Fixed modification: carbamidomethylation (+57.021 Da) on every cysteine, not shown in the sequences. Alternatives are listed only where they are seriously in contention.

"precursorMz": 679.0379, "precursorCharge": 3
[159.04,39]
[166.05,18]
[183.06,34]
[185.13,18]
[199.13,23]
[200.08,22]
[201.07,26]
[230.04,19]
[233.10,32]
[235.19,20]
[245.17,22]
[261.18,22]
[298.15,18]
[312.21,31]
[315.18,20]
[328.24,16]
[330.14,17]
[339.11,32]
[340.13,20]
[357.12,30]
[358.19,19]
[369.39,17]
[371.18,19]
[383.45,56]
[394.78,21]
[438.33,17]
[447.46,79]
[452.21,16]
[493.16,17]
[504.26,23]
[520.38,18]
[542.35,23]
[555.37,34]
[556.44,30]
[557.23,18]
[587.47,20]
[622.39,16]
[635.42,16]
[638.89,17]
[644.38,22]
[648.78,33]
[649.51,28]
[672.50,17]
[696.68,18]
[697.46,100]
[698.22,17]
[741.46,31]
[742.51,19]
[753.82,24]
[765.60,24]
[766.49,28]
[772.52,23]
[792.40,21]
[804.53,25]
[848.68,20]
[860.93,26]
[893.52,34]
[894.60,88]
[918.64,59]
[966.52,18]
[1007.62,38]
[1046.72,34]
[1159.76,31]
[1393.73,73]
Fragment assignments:
m/z 185.13: y1 +R[+10.0083]
m/z 587.47: y5
m/z 1046.72: y9
m/z 1159.76: y10 +L
m/z 648.78: y11^2 +H
m/z 1393.73: y12 +P
m/z 697.46: y12^2
m/z 753.82: y13^2 +L
m/z 804.53: y14^2 +T
m/z 860.93: y15^2 +I
m/z 918.64: y16^2 +D
m/z 315.18: b3 +AQD
m/z 298.15: b3-NH3
m/z 772.52: b14-H2O^2
Ranking:
* AQDITLPHLCSVLLAFAR[+10.0083] (prob. 99%)
Formula: C85[13C]6H149N21[15N]4O25S
Monoisotopic mass: 2034.0960 Da
Bond coverage: 10 of 17
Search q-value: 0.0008
From protein: FAST kinase domain-containing protein 4 (TBRG4, Q969Z0)
Residues: 361-378
Taxon: Homo sapiens
Residues the ladder does not order: A1-Q2, C10-L13, L14-A17

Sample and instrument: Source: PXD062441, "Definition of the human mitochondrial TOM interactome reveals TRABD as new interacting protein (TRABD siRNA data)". Source species: Homo sapiens. Sample conditions: strain: HEK293 Flp-In T-REx; material: whole cell lysate; medium: SILAC DMEM high glucose with 10% dialyzed FBS; time: 72 h after siRNA transfection; silac mix: TRABD siRNA versus non-targeting siRNA. Proteins were cut into peptides with trypsin. Spectra were recorded on Orbitrap Ascend using HCD fragmentation. Fragment m/z values are accurate only to about 0.5.